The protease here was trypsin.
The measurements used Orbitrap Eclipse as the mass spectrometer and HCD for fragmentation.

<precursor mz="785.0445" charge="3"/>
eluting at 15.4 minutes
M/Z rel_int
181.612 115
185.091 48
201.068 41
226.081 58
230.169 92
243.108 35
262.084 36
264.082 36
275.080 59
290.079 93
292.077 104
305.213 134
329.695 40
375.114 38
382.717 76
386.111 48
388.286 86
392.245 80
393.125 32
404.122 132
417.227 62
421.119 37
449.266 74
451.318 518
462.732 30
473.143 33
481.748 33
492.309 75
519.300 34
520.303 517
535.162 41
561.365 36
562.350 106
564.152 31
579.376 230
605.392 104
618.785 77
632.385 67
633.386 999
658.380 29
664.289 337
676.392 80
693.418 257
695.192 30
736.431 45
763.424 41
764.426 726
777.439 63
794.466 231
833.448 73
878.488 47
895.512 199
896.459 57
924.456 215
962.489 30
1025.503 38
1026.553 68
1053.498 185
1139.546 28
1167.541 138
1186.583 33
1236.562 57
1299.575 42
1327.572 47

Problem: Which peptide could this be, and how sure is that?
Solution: (tmtpro)-SGAIMC(cam)ENC(cam)MTTNQK(tmtpro)
P(correct): 99%

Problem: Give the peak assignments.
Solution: {"243.108": "NQ internal", "262.084": "C(cam)E-CO internal", "264.082": "MC(cam)-CO internal", "275.080": "NC(cam) internal", "290.079": "C(cam)E internal", "292.077": "MC(cam) internal", "305.213": "whole tag", "375.114": "C(cam)MT-H2O internal", "386.111": "C(cam)EN-H2O internal", "392.245": "b1", "393.125": "C(cam)MT internal", "404.122": "C(cam)EN internal", "421.119": "MC(cam)E internal", "449.266": "b2", "451.318": "y1", "492.309": "a3", "520.303": "b3", "535.162": "MC(cam)EN internal", "561.365": "y2-H2O", "562.350": "y2-NH3", "564.152": "C(cam)ENC(cam) internal", "579.376": "y2", "605.392": "a4", "633.386": "b4", "676.392": "y3-NH3", "693.418": "y3", "736.431": "a5", "764.426": "b5", "777.439": "y4-NH3", "794.466": "y4", "878.488": "y5-NH3", "895.512": "y5", "896.459": "a6", "924.456": "b6", "1025.503": "a7", "1026.553": "y6", "1053.498": "b7", "1139.546": "a8", "1167.541": "b8", "1186.583": "y7", "1299.575": "a9", "1327.572": "b9"}

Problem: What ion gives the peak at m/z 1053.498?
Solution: The identity of the m/z 1053.498 peak is b7: the first 7 residues (SGAIMCE), charge 1+.

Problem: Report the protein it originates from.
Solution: Transcriptional repressor p66-alpha (GATAD2A, Q86YP4), residues 433 to 447.

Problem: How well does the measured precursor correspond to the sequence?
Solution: The calculated m/z is 785.0470, so the error is -3.2 ppm.

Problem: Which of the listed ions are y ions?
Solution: y1, y2, y3, y4, y5, y6 and y7.